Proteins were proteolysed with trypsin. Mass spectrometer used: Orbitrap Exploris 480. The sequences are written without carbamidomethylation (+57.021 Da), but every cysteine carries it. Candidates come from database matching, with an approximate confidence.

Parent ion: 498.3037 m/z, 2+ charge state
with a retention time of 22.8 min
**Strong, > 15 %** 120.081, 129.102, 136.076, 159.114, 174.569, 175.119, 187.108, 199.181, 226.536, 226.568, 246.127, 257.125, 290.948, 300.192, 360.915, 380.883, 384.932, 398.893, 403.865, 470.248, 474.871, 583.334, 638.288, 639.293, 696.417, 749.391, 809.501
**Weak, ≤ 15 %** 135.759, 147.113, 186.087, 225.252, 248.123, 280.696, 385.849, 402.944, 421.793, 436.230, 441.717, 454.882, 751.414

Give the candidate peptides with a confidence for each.
SVIILHSAR, probability 0.99

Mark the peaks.
m/z 159.114: a2
m/z 175.119: y1
m/z 187.108: b2
m/z 300.192: b3
m/z 470.248: y4
m/z 583.334: y5
m/z 696.417: y6
m/z 809.501: y7

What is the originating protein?
Cytochrome P450 (FOMPIDRAFT_85043, S8FI31, Fomitopsis schrenkii), residues 77 to 85.

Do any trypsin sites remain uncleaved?
Missed sites: 0.